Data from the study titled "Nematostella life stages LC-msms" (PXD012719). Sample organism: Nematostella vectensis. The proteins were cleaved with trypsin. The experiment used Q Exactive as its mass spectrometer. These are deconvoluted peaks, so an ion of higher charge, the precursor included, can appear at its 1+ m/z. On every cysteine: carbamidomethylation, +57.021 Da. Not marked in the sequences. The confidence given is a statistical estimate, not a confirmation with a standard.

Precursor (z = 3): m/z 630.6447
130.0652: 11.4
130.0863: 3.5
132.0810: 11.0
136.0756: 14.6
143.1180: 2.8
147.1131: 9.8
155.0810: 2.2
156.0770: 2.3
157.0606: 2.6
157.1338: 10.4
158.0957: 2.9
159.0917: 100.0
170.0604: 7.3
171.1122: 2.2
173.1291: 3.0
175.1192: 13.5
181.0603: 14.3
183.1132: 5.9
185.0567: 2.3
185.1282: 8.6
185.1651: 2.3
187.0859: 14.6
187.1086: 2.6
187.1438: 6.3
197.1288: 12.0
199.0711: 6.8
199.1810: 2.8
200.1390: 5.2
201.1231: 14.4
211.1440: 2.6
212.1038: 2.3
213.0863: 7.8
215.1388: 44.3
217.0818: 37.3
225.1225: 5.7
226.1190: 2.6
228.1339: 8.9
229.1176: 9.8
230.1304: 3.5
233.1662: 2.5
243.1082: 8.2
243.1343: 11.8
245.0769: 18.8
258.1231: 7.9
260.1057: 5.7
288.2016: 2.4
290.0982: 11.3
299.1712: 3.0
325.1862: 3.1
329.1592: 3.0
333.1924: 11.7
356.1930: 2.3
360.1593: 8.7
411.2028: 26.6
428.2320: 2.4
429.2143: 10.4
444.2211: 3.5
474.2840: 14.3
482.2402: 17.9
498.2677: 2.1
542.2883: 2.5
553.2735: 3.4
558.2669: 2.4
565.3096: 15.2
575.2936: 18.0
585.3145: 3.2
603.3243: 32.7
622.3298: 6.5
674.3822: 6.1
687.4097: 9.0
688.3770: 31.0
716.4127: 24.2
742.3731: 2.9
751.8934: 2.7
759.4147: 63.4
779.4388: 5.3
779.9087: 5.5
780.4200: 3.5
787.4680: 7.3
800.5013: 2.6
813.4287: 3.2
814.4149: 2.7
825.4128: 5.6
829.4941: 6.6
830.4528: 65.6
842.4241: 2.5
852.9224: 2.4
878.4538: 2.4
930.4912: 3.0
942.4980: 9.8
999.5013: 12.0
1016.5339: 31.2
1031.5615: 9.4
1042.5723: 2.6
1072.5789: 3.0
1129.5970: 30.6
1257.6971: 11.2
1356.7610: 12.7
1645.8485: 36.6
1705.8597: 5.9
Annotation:
175.1192: y1 +R
288.2016: y2 +L
474.2840: y3 +W
603.3243: y4 +E
716.4127: y5 +I
829.4941: y6 +L
1072.5789: y8 +DQ
1129.5970: y9 +G
565.3096: y9(2+)
1257.6971: y10 +K
1356.7610: y11 +V
779.9087: y13(2+) +SD
1645.8485: y14 +S
245.0769: b2 +DE
585.3145: y4-H2O
814.4149: y14-H2O(2+)
217.0818: a2
290.0982: int. SSD
411.2028: int. IEW-H2O
429.2143: int. IEW
159.0917: imm(W)
Hits: {"DESSDVKGDQLIEWLR": "firm"}
Mods: none; Chemical formula: C81H128N22O30; Error: -2.3 ppm; Share of listed intensity explained: 38%; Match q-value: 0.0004; Measured neutral mass: 1888.912 Da; Residues whose order the peaks leave open: D1-E2, S4-D5, D9-Q10